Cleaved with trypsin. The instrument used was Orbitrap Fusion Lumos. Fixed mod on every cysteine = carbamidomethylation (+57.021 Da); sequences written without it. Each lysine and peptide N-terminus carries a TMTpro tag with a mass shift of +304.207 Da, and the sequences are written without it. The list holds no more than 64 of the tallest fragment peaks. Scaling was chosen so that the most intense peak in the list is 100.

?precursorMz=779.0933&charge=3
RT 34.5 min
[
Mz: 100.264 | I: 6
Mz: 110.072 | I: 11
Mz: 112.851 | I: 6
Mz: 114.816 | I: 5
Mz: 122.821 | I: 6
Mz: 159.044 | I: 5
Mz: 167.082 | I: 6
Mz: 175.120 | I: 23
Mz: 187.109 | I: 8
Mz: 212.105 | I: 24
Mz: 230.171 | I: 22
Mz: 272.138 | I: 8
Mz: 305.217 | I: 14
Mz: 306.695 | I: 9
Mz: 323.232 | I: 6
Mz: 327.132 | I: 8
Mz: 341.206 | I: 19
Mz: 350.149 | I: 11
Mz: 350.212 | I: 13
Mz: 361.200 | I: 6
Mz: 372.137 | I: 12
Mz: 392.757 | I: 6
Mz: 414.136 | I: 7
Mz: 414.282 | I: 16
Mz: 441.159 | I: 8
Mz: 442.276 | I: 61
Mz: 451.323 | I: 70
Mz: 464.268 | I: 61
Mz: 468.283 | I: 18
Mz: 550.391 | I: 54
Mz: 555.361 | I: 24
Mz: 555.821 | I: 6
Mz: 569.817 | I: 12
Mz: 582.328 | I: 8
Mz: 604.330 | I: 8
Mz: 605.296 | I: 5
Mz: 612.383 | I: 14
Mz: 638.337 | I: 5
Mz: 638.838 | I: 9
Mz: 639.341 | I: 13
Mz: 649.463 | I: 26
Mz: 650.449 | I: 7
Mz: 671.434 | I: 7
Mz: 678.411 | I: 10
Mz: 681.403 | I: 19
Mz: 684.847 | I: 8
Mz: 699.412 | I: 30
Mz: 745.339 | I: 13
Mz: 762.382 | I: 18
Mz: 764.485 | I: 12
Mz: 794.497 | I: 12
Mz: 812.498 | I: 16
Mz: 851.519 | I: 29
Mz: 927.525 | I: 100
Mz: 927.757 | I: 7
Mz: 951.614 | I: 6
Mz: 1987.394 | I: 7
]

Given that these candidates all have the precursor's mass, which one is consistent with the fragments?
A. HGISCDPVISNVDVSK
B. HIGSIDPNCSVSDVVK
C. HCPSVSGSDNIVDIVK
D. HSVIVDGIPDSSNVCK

(B)

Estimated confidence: firm, 99%
Peak identities: H immonium at 110.072; internal-SV at 187.109; internal-PN at 212.105; whole tag at 305.217; b3(2+) at 306.695; internal-DPN at 327.132; b4-H2O(2+) at 341.206; b4(2+) at 350.212; internal-PNC at 372.137; a1 at 414.282; b1 at 442.276; y1 at 451.323; b6(2+) at 464.268; y2 at 550.391; b2 at 555.361; b8(2+) at 569.817; b3 at 612.383; y3 at 649.463; b4-H2O at 681.403; b4 at 699.412; y11(2+) at 762.382; y4 at 764.485; b5-H2O at 794.497; b5 at 812.498; y5 at 851.519; b6 at 927.525